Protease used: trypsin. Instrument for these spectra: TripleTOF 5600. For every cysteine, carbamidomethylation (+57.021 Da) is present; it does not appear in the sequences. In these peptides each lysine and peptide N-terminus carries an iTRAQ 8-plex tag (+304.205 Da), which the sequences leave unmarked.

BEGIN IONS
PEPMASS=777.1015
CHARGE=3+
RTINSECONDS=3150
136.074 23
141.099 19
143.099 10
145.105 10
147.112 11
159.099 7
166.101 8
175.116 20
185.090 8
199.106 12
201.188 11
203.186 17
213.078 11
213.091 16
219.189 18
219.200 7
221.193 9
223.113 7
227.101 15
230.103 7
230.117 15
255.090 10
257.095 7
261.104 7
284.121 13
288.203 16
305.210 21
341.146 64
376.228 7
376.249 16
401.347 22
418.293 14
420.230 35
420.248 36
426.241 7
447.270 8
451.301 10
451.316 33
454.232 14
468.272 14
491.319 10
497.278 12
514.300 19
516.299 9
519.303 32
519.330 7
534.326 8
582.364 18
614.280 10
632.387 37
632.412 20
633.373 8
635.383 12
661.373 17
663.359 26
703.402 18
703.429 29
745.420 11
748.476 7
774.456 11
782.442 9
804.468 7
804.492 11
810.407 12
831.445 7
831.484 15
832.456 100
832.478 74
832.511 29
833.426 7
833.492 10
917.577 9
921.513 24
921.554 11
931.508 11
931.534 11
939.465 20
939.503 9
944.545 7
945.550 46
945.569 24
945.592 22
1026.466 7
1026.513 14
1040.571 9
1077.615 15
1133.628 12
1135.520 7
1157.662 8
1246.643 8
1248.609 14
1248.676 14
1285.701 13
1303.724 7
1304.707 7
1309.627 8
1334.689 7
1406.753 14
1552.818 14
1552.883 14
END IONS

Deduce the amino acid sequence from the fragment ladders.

The precursor, m/z 777.1015 with charge state 3+, has neutral mass 2328.283 Da.

Here is the y series, read from the C-terminus and starting from water plus a proton (19.018):
y1 451.316: +432.298 = K(+304.21)
y2 582.364: +131.048 = M
y3 745.420: +163.056 = Y
y4 832.456: +87.036 = S
y5 931.534: +99.078 = V
Interval from the last y ion to the full peptide (MH+): 1397.76 = a gap that this step does not resolve

For the b series, read from the N-terminus and start from a proton (1.007):
b1 420.248: +419.241 = D with the terminal +304.21
b2 519.303: +99.055 = V
b3 632.387: +113.084 = L/I
b4 703.429: +71.042 = A
b5 832.478: +129.049 = E
b6 945.550: +113.072 = L/I
b? 1285.701: +340.151 = a gap that this step does not resolve

The complement of y 931.534 lies 113.06 from b 1285.701: L/I

These singly charged ions give only part of the sequence: DVLAEL<gap 340.151>LVSYMK. Any L could be I.

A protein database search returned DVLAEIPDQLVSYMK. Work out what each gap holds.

340.151 Da is PDQ, whose residues add up to 340.138.
The peptide's calculated mass is 2328.286 Da.

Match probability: 99%
Peak labels:
ion	m/z
y4+	832.456
b5+	832.478
int. PDQ	341.146
b6+	945.550
b3+	632.387
b1+	420.248
y1+	451.316
b2+	519.303
b4+	703.429
immonium Y	136.074
y6-NH3++	514.300
y2+	582.364
int. IPDQ	454.232
b9+	1285.701
y3+	745.420
y5+	931.534
a2+	491.319